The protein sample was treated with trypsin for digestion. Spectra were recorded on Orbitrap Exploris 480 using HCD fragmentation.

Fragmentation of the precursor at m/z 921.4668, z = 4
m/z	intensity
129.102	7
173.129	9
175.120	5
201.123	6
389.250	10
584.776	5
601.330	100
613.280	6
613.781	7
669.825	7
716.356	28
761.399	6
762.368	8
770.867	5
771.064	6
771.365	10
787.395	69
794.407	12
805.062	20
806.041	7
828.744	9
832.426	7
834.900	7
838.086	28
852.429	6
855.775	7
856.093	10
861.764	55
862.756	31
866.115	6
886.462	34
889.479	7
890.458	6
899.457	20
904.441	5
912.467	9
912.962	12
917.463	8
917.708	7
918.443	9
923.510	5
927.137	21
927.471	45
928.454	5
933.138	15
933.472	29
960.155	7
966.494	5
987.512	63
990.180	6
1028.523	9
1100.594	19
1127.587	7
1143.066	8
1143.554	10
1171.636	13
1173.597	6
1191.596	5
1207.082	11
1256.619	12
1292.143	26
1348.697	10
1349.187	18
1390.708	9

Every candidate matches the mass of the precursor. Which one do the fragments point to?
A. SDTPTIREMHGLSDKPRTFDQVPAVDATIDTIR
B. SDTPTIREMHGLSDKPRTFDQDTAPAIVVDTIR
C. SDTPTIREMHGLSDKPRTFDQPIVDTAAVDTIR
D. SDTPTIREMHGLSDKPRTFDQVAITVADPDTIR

Answer: D (SDTPTIREMHGLSDKPRTFDQVAITVADPDTIR). Matches among the b and y ions: 15 for A, 11 for B, 11 for C and 25 for D.

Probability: 0.99
Identified fragments:
internal LS-CO	173.13
y1	175.12
internal LS	201.12
y3	389.25
b10^2	584.78
y5	601.33
b11^2	613.28
b11^2 iso1	613.78
b12^2	669.83
y6	716.36
b20^3	762.37
b14^2	770.87
y7	787.40
b21^3	805.06
b15^2	834.90
b22^3	838.09
b23^3	861.76
y8	886.46
b24^3	899.46
b25^3	933.14
b25^3 iso1	933.47
y9	987.51
y10	1100.59
b20^2	1143.07
y11	1171.64
b21^2	1207.08
b22^2	1256.62
b23^2	1292.14
b24^2	1348.70
b25-NH3^2	1390.71